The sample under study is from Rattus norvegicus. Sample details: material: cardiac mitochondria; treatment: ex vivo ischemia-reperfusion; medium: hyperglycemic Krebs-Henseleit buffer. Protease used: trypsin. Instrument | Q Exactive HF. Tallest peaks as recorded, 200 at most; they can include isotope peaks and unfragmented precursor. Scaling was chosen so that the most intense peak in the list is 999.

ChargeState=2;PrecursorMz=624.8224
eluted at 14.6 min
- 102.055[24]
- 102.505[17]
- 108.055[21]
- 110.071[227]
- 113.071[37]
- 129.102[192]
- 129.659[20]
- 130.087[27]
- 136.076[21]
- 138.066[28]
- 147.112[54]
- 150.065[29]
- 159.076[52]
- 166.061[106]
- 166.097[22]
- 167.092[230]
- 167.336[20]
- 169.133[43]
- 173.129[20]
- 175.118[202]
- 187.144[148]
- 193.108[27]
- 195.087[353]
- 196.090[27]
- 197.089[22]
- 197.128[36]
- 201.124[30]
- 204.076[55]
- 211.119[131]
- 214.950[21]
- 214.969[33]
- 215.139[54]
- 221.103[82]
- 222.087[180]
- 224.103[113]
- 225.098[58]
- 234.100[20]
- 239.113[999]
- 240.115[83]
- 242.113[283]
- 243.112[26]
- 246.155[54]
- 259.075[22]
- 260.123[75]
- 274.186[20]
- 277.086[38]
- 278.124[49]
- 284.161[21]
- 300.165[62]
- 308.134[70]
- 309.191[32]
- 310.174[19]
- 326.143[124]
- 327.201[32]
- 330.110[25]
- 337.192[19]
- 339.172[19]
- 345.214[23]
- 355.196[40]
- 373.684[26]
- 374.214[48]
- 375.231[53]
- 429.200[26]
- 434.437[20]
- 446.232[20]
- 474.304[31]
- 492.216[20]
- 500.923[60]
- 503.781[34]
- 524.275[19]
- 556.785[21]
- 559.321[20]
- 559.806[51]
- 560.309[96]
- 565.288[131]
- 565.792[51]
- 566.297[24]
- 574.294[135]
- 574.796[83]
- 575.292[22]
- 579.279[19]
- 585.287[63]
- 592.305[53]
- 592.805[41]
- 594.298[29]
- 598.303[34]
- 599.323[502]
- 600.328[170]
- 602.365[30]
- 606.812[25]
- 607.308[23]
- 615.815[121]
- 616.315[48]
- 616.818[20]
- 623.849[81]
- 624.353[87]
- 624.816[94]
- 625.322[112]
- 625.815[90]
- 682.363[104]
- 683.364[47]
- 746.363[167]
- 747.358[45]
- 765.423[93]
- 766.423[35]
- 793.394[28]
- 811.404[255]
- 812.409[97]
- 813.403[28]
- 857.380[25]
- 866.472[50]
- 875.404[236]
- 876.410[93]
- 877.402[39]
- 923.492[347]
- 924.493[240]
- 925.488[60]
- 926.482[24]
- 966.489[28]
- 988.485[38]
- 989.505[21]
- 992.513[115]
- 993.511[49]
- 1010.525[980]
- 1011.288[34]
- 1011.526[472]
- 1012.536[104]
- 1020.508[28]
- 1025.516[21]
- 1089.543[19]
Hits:
#1 THSGTYQVTVR (prob. 99%)
Mass error: +3.5 ppm
Matched intensity: 49%
Organism: Rattus norvegicus
Precursor neutral mass: 1247.630 Da
Order not fixed by the main ion series: none
Fragment ions: 175.118 y(1) +R; 274.186 y(2) +V; 375.231 y(3) +T; 474.304 y(4) +V; 602.365 y(5) +Q; 765.423 y(6) +Y; 866.472 y(7) +T; 923.492 y(8) +G; 1010.525 y(9) +S; 574.294 y(10)^2 +H; 239.113 b(2) +TH; 326.143 b(3) +S; 374.214 y(6)-H2O^2; 992.513 y(9)-H2O; 565.288 y(10)-H2O^2; 221.103 b(2)-H2O; 308.134 b(3)-H2O; 857.380 b(8)-NH3; 211.119 a(2); 615.815 p-H2O^2; 624.816 p^2; 173.129 VT-CO internal; 201.124 VT internal; 225.098 HS internal; 110.071 imm H; 136.076 imm Y; 240.115 b(2) isotope; 565.792 y(10)-H2O^2 isotope; 566.297 y(10)-H2O^2 2nd isotope; 574.796 y(10)^2 isotope; 616.315 p-H2O^2 isotope; 616.818 p-H2O^2 2nd isotope; 625.322 p^2 isotope; 766.423 y(6) isotope; 924.493 y(8) isotope; 925.488 y(8) 2nd isotope; 993.511 y(9)-H2O isotope; 1011.526 y(9) isotope; 1012.536 y(9) 2nd isotope
Looks chimeric with: ASTIEM[Oxidation]PQQAR (2+, m/z 624.30): 159.076 b(2); 246.155 y(2); 260.123 b(3); 599.323 y(5); 746.363 y(6); 875.404 y(7); 988.485 y(8)